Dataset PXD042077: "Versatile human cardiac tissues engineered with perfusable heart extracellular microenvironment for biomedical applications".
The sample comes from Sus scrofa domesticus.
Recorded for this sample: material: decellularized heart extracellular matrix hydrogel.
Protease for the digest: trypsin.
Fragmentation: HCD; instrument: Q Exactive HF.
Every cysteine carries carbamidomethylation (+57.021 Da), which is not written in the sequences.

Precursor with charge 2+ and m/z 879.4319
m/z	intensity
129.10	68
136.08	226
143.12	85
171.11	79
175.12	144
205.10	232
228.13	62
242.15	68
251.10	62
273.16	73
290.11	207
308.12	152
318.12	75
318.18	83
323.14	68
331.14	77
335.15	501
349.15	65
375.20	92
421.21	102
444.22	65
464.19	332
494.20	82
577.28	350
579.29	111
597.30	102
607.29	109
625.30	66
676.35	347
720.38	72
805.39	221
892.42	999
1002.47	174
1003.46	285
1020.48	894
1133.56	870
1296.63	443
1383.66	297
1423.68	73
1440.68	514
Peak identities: 175.12 [y1 +R]; 335.15 [y2 +C]; 464.19 [y3 +E]; 577.28 [y4 +I]; 676.35 [y5 +V]; 805.39 [y6 +E]; 892.42 [y7 +S]; 1020.48 [y8 +Q]; 1133.56 [y9 +L]; 1296.63 [y10 +Y]; 1383.66 [y11 +S]; 1440.68 [y12 +G]; 205.10 [b2 +FG]; 318.18 [b3 +I]; 375.20 [b4 +G]; 625.30 [b6 +SY]; 318.12 [y2-NH3]; 1002.47 [y8-H2O]; 1003.46 [y8-NH3]; 444.22 [b5-H2O]; 607.29 [b6-H2O]; 720.38 [b7-H2O]; 597.30 [a6]; 143.12 [internal GI-CO]; 171.11 [internal GI]; 228.13 [internal GIG]; 242.15 [internal LQ]; 251.10 [internal SY]; 290.11 [internal GSY-H2O]; 308.12 [internal GSY]; 421.21 [internal IGSY]; 136.08 [imm. Y]
Potential peptides:
#1 FGIGSYLQSEVIECR | 0.99
Mods: only the fixed ones
Elemental formula: C77H120N20O25S
Error: +2.2 ppm
Explained intensity: 93%
Cleavages seen: 13 of 14
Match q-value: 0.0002
Residues the ladder does not order: F1-G2